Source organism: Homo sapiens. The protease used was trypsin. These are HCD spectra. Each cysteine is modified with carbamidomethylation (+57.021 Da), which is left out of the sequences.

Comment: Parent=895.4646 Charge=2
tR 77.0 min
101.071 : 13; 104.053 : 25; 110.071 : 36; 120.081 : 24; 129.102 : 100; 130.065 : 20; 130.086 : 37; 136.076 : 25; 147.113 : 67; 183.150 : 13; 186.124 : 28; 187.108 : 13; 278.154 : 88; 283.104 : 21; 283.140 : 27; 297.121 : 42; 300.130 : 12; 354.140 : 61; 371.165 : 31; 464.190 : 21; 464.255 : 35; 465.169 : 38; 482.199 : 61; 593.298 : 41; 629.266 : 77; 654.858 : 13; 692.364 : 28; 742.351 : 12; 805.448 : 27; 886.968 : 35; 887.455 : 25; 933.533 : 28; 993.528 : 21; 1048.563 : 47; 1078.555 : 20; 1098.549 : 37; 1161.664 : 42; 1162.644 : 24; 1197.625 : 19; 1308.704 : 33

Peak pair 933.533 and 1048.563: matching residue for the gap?
Subtraction gives 115.030, which matches the residue mass of aspartate (D) (115.027).

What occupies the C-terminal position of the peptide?
Lysine [K].

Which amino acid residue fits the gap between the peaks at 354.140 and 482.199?
The spacing comes out at 128.059. That corresponds to glutamine (Q), residue mass 128.059.

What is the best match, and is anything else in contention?
[Gln->pyro-Glu]-QANGQFIDKLVESVMK
Posterior probability: 0.99

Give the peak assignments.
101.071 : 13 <imm(Q)>; 104.053 : 25 <imm(M)>; 110.071 : 36 <n/a>; 120.081 : 24 <imm(F)>; 129.102 : 100 <y1-H2O>; 130.065 : 20 <n/a>; 130.086 : 37 <y1-NH3>; 136.076 : 25 <n/a>; 147.113 : 67 <y1>; 183.150 : 13 <n/a>; 186.124 : 28 <n/a>; 187.108 : 13 <internal SV>; 278.154 : 88 <y2>; 283.104 : 21 <n/a>; 283.140 : 27 <n/a>; 297.121 : 42 <b3>; 300.130 : 12 <internal NGQ>; 354.140 : 61 <b4>; 371.165 : 31 <internal ANGQ>; 464.190 : 21 <b5-H2O>; 464.255 : 35 <y4>; 465.169 : 38 <b5-NH3>; 482.199 : 61 <b5>; 593.298 : 41 <y5>; 629.266 : 77 <b6>; 654.858 : 13 <y11^2>; 692.364 : 28 <y6>; 742.351 : 12 <b7>; 805.448 : 27 <y7>; 886.968 : 35 <n/a>; 887.455 : 25 <n/a>; 933.533 : 28 <y8>; 993.528 : 21 <n/a>; 1048.563 : 47 <y9>; 1078.555 : 20 <n/a>; 1098.549 : 37 <b10>; 1161.664 : 42 <y10>; 1162.644 : 24 <n/a>; 1197.625 : 19 <b11>; 1308.704 : 33 <y11>